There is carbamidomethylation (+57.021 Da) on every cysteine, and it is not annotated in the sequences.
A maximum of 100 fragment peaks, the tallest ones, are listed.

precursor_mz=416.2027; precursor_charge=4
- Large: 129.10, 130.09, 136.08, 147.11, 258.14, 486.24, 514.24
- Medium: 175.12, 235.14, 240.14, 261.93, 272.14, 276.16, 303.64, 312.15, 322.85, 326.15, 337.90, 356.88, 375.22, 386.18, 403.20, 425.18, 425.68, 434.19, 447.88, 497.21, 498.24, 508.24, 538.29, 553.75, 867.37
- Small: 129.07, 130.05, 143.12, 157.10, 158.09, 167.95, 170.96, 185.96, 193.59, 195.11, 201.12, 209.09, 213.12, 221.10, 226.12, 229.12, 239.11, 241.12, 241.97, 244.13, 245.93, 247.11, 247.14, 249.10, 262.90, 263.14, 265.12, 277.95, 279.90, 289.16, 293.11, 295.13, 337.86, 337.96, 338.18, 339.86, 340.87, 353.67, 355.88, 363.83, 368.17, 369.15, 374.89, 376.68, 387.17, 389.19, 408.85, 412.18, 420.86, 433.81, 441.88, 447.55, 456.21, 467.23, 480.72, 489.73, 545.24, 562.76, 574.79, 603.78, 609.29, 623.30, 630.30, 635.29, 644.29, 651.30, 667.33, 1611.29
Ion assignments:
129.10	y1-18
136.08	Y immonium
258.14	y2-18
130.09	y1-17
147.11	y1
514.24	b4
486.24	a4
386.18	b3
272.14	b2
276.16	y2
235.14	int. YV-28
434.19	b7(2+)
425.18	b7-18(2+)
553.75	b9-18(2+)
375.22	y3
326.15	b5(2+)
867.37	b7
425.68	b7-17(2+)
538.29	y4
498.24	b8(2+)
497.21	b4-17
263.14	int. YV
369.15	b3-17
562.76	b9(2+)
229.12	int. VE
221.10	int. HT-18
368.17	b3-18
376.68	b6(2+)
651.30	b5
644.29	b10(2+)
201.12	int. VE-28
265.12	int. EY-28
623.30	a5
239.11	int. HT
667.33	y5
293.11	int. EY
193.59	b3(2+)
489.73	b8-17(2+)
630.30	y10-17(2+)
244.13	int. DK
Sequences that fit:
#1 RDNQHTDKEYVEK: very high, 99%
Modifications: none; Intensity explained: 68%; Bond coverage: 11 of 12; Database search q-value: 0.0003; Protein: Small ribosomal subunit protein uS5 (rpsE, Q73PL5); Measured neutral mass: 1660.782 Da

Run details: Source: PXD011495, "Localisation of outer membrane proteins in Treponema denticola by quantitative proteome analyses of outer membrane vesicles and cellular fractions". The specimen is from Treponema denticola ATCC 35405. The digestion used trypsin. Instrument used: Q Exactive. Fragmentation used: HCD.